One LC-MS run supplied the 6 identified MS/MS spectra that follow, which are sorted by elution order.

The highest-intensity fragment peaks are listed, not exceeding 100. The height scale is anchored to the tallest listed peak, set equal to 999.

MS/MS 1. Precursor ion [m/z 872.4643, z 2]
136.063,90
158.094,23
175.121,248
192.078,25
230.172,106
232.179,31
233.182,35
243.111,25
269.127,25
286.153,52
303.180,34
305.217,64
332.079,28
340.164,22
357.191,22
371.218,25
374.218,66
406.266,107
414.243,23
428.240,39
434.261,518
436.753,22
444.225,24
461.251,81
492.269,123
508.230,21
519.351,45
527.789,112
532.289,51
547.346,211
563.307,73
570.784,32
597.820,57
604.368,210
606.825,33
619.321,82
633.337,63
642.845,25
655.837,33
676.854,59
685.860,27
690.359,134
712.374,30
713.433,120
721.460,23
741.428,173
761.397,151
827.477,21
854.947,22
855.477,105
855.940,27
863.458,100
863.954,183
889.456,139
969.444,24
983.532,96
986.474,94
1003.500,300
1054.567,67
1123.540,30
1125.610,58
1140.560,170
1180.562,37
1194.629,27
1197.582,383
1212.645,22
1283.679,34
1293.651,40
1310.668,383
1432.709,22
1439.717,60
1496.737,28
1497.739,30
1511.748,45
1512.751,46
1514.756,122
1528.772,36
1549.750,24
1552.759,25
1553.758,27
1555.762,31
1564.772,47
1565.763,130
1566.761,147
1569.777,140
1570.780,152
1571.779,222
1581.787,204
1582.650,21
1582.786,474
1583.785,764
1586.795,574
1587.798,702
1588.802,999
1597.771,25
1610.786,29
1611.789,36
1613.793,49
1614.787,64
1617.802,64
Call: (tmtpro)-ELGHNQAASASAQR
Conf.: near certain
Runners-up: none
Interpreted peaks: 175.12: y1 +R, 303.18: y2 +Q, 374.22: y3 +A, 461.25: y4 +S, 532.29: y5 +A, 619.32: y6 +S, 690.36: y7 +A, 761.40: y8 +A, 889.46: y9 +Q, 1003.50: y10 +N, 1140.56: y11 +H, 570.78: y11²⁺, 1197.58: y12 +G, 1310.67: y13 +L, 655.84: y13²⁺, 434.26: b1 +(tmtpro)-E, 547.35: b2 +L, 604.37: b3 +G, 741.43: b4 +H, 855.48: b5 +N, 983.53: b6 +Q, 1054.57: b7 +A, 527.79: b7²⁺, 1125.61: b8 +A, 563.31: b8²⁺, 1212.65: b9 +S, 606.83: b9²⁺, 1283.68: b10 +A, 685.86: b11²⁺ +S, 158.09: y1-NH3, 286.15: y2-NH3, 357.19: y3-NH3, 444.23: y4-NH3, 986.47: y10-NH3, 1123.54: y11-NH3, 1180.56: y12-NH3, 1293.65: y13-NH3, 1194.63: b9-H2O, 597.82: b9-H2O²⁺, 633.34: b10-H2O²⁺, 676.85: b11-H2O²⁺, 712.37: b12-H2O²⁺, 406.27: a1, 519.35: a2, 713.43: a4, 827.48: a5, 863.46: prec-H2O²⁺, 863.95: prec-NH3²⁺, 243.11: internal NQ, 305.22: whole tag

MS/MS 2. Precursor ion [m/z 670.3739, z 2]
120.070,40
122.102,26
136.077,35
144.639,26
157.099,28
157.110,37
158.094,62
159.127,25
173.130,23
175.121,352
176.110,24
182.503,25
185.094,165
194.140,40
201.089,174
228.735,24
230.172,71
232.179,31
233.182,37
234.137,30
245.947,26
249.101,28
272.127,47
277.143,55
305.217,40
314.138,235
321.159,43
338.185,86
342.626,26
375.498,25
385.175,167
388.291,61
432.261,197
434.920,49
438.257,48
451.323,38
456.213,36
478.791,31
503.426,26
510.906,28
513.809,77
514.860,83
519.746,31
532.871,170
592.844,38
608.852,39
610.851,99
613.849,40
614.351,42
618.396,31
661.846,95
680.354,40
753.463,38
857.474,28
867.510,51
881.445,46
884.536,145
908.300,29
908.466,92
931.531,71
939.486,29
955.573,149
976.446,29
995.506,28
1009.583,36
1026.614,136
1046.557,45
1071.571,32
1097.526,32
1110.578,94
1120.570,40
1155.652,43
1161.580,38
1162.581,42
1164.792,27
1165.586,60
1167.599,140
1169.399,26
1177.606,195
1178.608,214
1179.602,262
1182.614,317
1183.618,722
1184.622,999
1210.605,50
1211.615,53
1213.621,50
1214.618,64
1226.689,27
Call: (ac)-AAEAAGGK(tmtpro)YR
Conf.: near certain
Runners-up: none
Interpreted peaks: 175.12: y1 +R, 338.19: y2 +Y, 884.54: y5 +GGK(tmtpro), 955.57: y6 +A, 1026.61: y7 +A, 513.81: y7²⁺, 1155.65: y8 +E, 1226.69: y9 +A, 613.85: y9²⁺, 185.09: b2 +(ac)-AA, 314.14: b3 +E, 385.18: b4 +A, 456.21: b5 +A, 157.11: y1-H2O, 158.09: y1-NH3, 321.16: y2-NH3, 753.46: y3-NH3, 867.51: y5-NH3, 1009.58: y7-NH3, 157.10: a2, 272.13: internal AEA, 618.40: internal AGGK(tmtpro), 136.08: immonium Y, 305.22: whole tag, 614.35: y9²⁺+i

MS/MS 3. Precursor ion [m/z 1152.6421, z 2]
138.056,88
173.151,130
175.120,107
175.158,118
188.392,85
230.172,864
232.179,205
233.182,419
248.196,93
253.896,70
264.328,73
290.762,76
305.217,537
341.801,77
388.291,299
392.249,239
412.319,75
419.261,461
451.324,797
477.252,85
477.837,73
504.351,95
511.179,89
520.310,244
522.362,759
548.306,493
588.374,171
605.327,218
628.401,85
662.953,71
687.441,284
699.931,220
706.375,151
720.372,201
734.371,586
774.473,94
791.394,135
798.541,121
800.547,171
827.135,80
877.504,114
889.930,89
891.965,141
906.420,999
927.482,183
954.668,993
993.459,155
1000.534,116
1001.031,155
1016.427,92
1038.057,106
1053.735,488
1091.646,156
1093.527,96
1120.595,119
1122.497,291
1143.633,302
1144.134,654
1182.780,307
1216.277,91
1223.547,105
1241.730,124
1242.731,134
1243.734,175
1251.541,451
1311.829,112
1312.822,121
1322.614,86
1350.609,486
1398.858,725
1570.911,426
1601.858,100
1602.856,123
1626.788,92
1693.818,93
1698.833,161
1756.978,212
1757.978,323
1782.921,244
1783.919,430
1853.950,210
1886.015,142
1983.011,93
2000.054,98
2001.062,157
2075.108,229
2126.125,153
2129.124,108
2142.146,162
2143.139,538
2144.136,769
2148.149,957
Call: (tmtpro)-NEGEGDSEEVK(tmtpro)AK(tmtpro)
Conf.: near certain
Runners-up: none
Interpreted peaks: 451.32: y1 +K(tmtpro), 522.36: y2 +A, 954.67: y3 +K(tmtpro), 1053.74: y4 +V, 1182.78: y5 +E, 1311.83: y6 +E, 1398.86: y7 +S, 699.93: y7²⁺, 1570.91: y9 +GD, 1756.98: y11 +GE, 1886.02: y12 +E, 419.26: b1 +(tmtpro)-N, 548.31: b2 +E, 605.33: b3 +G, 734.37: b4 +E, 791.39: b5 +G, 906.42: b6 +D, 993.46: b7 +S, 1122.50: b8 +E, 1251.54: b9 +E, 1350.61: b10 +V, 1782.92: b11 +K(tmtpro), 891.97: b11²⁺, 1853.95: b12 +A, 927.48: b12²⁺, 504.35: y2-H2O, 520.31: a2, 706.38: a4, 1223.55: a9, 1322.61: a10, 1143.63: prec-H2O²⁺, 1144.13: prec-NH3²⁺, 305.22: whole tag, 1312.82: y6+i, 1757.98: y11+i, 1783.92: b11+i

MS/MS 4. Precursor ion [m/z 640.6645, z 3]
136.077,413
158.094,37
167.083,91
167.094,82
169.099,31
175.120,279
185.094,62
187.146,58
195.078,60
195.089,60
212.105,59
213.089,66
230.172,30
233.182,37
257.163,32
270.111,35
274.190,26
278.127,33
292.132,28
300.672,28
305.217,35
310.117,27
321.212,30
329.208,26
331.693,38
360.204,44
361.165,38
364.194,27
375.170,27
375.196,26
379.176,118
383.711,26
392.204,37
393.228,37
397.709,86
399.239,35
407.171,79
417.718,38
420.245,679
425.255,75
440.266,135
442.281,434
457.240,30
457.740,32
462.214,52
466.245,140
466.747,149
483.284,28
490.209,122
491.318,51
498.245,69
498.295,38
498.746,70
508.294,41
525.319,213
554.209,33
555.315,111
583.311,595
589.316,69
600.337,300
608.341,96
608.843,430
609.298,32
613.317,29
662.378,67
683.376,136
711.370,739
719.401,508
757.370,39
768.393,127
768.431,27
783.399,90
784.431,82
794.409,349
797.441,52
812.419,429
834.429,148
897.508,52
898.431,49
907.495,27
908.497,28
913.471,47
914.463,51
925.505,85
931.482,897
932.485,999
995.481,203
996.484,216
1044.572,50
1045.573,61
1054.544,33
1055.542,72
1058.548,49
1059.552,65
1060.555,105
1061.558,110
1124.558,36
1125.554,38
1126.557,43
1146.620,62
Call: (tmtpro)-DYQTLPDGHM(ox)PAVR
Conf.: near certain
Runners-up: none
Interpreted peaks: 175.12: y1 +R, 274.19: y2 +V, 442.28: y4 +PA, 589.32: y5 +M(ox), 783.40: y7 +GH, 392.20: y7²⁺, 898.43: y8 +D, 995.48: y9 +P, 498.25: y9²⁺, 420.25: b1 +(tmtpro)-D, 583.31: b2 +Y, 711.37: b3 +Q, 812.42: b4 +T, 925.51: b5 +L, 158.09: y1-NH3, 257.16: y2-NH3, 425.26: y4-NH3, 525.32: y5-CH4SO, 662.38: y6-CH4SO, 719.40: y7-CH4SO, 360.20: y7-CH4SO²⁺, 834.43: y8-CH4SO, 931.48: y9-CH4SO, 466.25: y9-CH4SO²⁺, 1044.57: y10-CH4SO, 794.41: b4-H2O, 907.50: b5-H2O, 555.32: a2, 683.38: a3, 897.51: a5, 270.11: internal PDG, 310.12: internal DGH, 407.17: internal PDGH, 554.21: internal PDGHM(ox), 136.08: immonium Y, 305.22: whole tag, 466.75: y9-CH4SO²⁺+i, 498.75: y9²⁺+i, 908.50: b5-H2O+i, 932.49: y9-CH4SO+i, 996.48: y9+i, 1045.57: y10-CH4SO+i

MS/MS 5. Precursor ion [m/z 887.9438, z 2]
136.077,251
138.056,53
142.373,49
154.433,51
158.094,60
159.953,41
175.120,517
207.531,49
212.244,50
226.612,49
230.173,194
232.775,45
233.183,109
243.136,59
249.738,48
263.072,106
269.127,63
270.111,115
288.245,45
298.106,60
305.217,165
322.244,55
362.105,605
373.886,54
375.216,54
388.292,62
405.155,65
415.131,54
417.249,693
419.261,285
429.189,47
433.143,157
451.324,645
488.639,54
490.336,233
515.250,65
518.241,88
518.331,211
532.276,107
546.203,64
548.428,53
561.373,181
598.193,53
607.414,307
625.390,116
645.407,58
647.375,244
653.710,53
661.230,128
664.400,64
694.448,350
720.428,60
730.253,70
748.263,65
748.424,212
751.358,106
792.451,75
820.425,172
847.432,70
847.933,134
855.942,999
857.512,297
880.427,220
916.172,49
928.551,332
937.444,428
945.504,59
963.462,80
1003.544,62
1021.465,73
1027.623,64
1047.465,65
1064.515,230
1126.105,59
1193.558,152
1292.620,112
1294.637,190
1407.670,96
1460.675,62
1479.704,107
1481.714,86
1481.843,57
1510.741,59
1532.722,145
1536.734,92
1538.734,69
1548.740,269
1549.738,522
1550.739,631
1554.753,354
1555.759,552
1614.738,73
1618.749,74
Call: (ac)-GDM(ox)ANNSVAYSGVK(tmtpro)
Conf.: near certain
Runners-up: none
Interpreted peaks: 451.32: y1 +K(tmtpro), 607.41: y3 +GV, 694.45: y4 +S, 857.51: y5 +Y, 928.55: y6 +A, 1027.62: y7 +V, 362.11: b3 +(ac)-GDM(ox), 433.14: b4 +A, 661.23: b6 +NN, 748.26: b7 +S, 298.11: b3-CH4SO, 415.13: b4-H2O, 730.25: b7-H2O, 855.94: prec-CH4SO²⁺, 136.08: immonium Y, 305.22: whole tag
Looks chimeric with: (tmtpro)-NVETM(ox)NYADIER (2+), giving 175.12: y1, 417.25: y3, 518.33: b2, 532.28: y4, 647.38: b3, 748.42: b4, 880.43: y7

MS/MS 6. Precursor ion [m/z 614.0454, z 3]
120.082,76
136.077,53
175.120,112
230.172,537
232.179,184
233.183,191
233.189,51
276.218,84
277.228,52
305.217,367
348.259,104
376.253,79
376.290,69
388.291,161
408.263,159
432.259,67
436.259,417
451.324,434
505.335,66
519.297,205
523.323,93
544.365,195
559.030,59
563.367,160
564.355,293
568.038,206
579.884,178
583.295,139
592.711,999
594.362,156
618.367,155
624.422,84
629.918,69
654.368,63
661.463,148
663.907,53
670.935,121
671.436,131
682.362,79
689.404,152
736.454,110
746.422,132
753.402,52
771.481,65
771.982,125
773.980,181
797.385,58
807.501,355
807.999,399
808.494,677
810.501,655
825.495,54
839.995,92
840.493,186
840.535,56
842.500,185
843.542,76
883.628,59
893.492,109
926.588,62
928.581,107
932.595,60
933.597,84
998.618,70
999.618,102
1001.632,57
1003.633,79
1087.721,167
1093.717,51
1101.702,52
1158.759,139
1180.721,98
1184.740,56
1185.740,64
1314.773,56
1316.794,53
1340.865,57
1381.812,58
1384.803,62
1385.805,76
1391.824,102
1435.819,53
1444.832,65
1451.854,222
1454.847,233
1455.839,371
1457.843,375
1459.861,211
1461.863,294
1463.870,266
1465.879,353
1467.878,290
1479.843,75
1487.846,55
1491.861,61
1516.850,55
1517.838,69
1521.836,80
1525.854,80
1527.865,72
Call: (tmtpro)-MM(ox)VAGFK(tmtpro)K(tmtpro)
Conf.: very likely
Runners-up: none
Interpreted peaks: 451.32: y1 +K(tmtpro), 883.63: y2 +K(tmtpro), 1087.72: y4 +GF, 544.37: y4²⁺, 1158.76: y5 +A, 579.88: y5²⁺, 436.26: b1 +(tmtpro)-M, 583.30: b2 +M(ox), 682.36: b3 +V, 753.40: b4 +A, 1340.87: y7-CH4SO, 519.30: b2-CH4SO, 618.37: b3-CH4SO, 689.40: b4-CH4SO, 746.42: b5-CH4SO, 893.49: b6-CH4SO, 408.26: a1, 654.37: a3, 592.71: prec-CH4SO³⁺, 120.08: immonium F, 305.22: whole tag

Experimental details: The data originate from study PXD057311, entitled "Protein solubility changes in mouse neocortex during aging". Source species: Mus musculus. The study examines how protein solubility changes in mouse neocortex during aging, profiling the insoluble proteome (insolubilome) as a readout of proteostasis. Neocortex tissue fractions from mice of different ages were labelled with 18-plex TMT, pooled and fractionated, so every run contains all conditions. Experimental condition: run type: fraction series; material: neocortex; fraction: basic pH fraction 42. enzyme=trypsin. The instrument in this experiment was Orbitrap Exploris 480; ions were fragmented by HCD.